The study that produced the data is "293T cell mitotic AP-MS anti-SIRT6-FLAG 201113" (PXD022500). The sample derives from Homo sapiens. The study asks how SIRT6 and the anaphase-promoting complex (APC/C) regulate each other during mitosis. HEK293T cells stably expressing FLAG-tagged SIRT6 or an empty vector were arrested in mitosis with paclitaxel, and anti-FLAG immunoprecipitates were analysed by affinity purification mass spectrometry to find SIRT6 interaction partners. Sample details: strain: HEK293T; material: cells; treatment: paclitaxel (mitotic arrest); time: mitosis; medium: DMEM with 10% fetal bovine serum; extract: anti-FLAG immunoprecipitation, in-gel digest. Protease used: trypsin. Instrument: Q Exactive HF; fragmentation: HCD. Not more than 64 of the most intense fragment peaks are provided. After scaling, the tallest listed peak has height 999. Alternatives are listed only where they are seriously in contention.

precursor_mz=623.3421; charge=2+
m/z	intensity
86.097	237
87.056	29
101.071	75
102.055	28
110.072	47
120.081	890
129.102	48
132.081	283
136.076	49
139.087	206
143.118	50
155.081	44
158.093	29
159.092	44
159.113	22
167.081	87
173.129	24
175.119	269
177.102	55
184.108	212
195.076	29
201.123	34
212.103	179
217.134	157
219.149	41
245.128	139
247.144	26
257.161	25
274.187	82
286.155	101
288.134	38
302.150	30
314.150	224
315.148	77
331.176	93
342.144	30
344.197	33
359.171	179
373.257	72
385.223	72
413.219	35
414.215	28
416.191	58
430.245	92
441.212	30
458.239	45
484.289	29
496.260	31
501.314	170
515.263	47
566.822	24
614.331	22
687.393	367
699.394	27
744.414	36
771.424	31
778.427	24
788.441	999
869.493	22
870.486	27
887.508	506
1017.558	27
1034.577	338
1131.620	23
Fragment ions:
175.119 → y1 +R
274.187 → y2 +V
373.257 → y3 +V
501.314 → y4 +Q
687.393 → y5 +W
344.197 → y5²⁺
788.441 → y6 +T
887.508 → y7 +V
1034.577 → y8 +F
1131.620 → y9 +P
212.103 → b2 +(+57.02)-GP
359.171 → b3 +F
458.239 → b4 +V
158.093 → y1-NH3
257.161 → y2-NH3
484.289 → y4-NH3
869.493 → y7-H2O
870.486 → y7-NH3
1017.558 → y8-NH3
87.056 → a1
184.108 → a2
331.176 → a3
430.245 → a4
614.331 → precursor-H2O²⁺
173.129 → int VT-CO
201.123 → int VT
217.134 → int PF-CO
219.149 → int FV-CO
245.128 → int PF
247.144 → int FV
288.134 → int TW
414.215 → int WQV
416.191 → int TWQ
515.263 → int VTWQ
101.071 → imm(Q)
120.081 → imm(F)
159.092 → imm(W)
Proposed sequence: (+57.02)-GPFVTWQVVR, probability 0.80
Neutral mass: 1244.670 Da